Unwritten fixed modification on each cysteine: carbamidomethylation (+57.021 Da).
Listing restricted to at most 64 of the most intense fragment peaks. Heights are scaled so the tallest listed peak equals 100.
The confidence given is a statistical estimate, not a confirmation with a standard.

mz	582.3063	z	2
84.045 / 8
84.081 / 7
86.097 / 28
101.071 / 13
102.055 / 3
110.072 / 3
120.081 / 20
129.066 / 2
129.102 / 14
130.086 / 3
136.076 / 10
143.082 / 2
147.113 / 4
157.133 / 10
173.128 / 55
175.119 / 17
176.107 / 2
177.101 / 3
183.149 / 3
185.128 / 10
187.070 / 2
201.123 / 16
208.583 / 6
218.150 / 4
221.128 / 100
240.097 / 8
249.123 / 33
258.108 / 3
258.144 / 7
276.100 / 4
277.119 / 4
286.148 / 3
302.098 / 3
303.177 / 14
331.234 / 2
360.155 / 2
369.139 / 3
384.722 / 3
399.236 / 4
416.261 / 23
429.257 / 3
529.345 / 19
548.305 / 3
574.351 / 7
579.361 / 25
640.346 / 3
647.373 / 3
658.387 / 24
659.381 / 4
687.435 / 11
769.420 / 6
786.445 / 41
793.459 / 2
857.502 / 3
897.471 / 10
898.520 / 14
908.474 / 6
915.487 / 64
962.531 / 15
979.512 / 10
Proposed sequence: TFEQEIIQR
Confidence in the match: 99%
Modified residues: none
Formula: C51H82N14O17
Calculated mass: 1162.5982 Da
Error: -0.2 ppm
Matched intensity: 61%
Order not fixed by the main ion series: T1-F2
Ions assigned: a2 at 221.128; y7 at 915.487; y6 at 786.445; b2 at 249.123; Imm-L/I at 86.097; y5 at 658.387; y3 at 416.261; Imm-F at 120.081; y4 at 529.345; y1 at 175.119; y2 at 303.177; Imm-Q at 101.071; y7-H2O at 897.471; internal EQ-H2O at 240.097; Imm-E-H2O at 84.045; y6-NH3 at 769.420; internal FE at 277.119; y3-NH3 at 399.236; y2-NH3 at 286.148; Imm-E at 102.055; internal EQ at 258.108; y6-H2O 2+ at 384.722; b3-H2O at 360.155
Probable co-eluting peptide: TVGAM[Oxidation]LSGVIAK [z=2] - y1 at 147.113; b2 at 201.123; y2 at 218.150; b3 at 258.144; y3 at 331.234; y6 at 574.351; y7 at 687.435; y10 at 962.531

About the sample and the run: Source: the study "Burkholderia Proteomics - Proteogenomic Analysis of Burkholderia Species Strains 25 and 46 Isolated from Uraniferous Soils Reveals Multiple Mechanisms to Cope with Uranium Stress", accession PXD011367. The sample originates from Burkholderia sp. H5.7(2011). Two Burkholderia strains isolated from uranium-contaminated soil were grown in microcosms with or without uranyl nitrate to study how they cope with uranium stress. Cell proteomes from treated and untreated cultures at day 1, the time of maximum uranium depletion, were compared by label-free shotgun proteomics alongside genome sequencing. Sample details: strain: SRS-46; genome: SAMN08567954; material: cells; treatment: uranyl nitrate; dose: 1000 µM uranium; time: 1 day; medium: 4 M medium with 0.04% yeast extract. The proteins were cleaved with trypsin. Note that the instrument was Q Exactive.